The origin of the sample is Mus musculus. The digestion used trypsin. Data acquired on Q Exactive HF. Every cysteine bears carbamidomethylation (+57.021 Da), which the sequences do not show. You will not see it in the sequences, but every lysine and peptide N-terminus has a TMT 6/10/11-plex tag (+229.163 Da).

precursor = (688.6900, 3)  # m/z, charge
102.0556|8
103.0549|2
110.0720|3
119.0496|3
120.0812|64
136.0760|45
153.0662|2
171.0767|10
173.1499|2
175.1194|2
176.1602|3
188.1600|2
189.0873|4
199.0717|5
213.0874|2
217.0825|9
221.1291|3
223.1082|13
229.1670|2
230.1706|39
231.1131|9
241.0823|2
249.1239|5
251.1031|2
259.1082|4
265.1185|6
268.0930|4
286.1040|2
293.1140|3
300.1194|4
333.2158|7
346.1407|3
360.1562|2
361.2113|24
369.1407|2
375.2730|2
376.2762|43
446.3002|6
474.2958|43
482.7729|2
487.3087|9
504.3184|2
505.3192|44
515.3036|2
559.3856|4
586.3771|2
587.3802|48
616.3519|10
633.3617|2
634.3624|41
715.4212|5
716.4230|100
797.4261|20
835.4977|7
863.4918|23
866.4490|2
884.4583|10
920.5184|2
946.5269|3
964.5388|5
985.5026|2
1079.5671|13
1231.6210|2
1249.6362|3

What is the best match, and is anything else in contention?
MLLEFTDTSYEEK
How sure: high

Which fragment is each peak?
mz,ion
716.4230,b(4)
120.0812,imm F
587.3802,b(3)
136.0760,imm Y
505.3192,y(2)
376.2762,y(1)
474.2958,b(2)
634.3624,y(3)
230.1706,whole tag
361.2113,b(1)
863.4918,b(5)
797.4261,y(4)
1079.5671,b(7)
223.1082,internal-SY-CO
171.0767,internal-TS-H2O
616.3519,y(3)-H2O
884.4583,y(5)
231.1131,internal-FT-H2O
487.3087,y(2)-H2O
217.0825,internal-TD
102.0556,imm E
835.4977,a(5)
333.2158,a(1)
446.3002,a(2)
265.1185,internal-YE-CO
964.5388,b(6)
199.0717,internal-TD-H2O
249.1239,internal-FT
189.0873,internal-TS
559.3856,a(3)
293.1140,internal-YE
221.1291,internal-FT-CO
1249.6362,b(9)-H2O
946.5269,b(6)-H2O
251.1031,internal-SY
985.5026,y(6)
866.4490,y(5)-H2O

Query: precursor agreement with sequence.
The expected m/z is 688.6919, making the error -2.8 ppm.

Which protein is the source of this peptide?
Glutathione S-transferase Mu 5 (Gstm5, P48774), residues 22 to 34.